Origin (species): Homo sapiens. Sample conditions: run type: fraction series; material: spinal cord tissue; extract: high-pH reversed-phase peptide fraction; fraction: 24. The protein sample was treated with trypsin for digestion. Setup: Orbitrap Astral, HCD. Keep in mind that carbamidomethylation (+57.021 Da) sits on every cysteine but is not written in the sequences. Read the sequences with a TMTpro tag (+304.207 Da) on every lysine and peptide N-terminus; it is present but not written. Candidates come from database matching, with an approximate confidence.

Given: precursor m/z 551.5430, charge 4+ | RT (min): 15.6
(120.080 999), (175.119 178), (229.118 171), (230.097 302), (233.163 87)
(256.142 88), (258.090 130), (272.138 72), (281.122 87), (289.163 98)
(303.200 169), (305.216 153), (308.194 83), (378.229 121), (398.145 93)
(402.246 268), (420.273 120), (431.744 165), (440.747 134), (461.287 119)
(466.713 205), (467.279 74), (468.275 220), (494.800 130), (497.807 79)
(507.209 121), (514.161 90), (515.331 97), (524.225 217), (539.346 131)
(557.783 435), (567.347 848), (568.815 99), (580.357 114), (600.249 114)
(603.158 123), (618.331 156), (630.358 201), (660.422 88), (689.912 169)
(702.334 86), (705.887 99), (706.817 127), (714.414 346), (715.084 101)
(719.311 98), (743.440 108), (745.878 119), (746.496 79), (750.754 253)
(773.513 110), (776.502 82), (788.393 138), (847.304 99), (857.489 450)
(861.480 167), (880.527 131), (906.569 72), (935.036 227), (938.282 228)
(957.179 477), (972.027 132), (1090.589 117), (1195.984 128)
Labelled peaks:
| m/z | ion |
|---|---|
| 175.12 | y(1) |
| 289.16 | y(2) |
| 402.25 | y(3) |
| 515.33 | y(4) |
| 630.36 | y(5) |
| 743.44 | y(6) |
| 857.49 | y(7) |
| 557.78 | y(9)(2+) |
| 468.28 | b(1) |
| 567.35 | b(2) |
| 714.41 | b(3) |
| 861.48 | b(4) |
| 272.14 | y(2)-NH3 |
| 539.35 | a(2) |
| 229.12 | internal LD |
| 230.10 | internal PC-CO |
| 258.09 | internal PC |
| 600.25 | internal PCNLD |
| 120.08 | imm F |
| 305.22 | whole tag |
Best match: YVFFLDPCNLDLINR [confident, 99%]
Chemical formula: C96[13C]7H156N22[15N]2O27S
Explained intensity: 48%
Backbone bonds with an ion: 12 of 14
Protein match: Choline transporter-like protein 1 (SLC44A1, Q8WWI5)
Position in protein: 91-105
Measured neutral mass: 2202.143 Da
Order taken from the database: L5-D6, P7-C8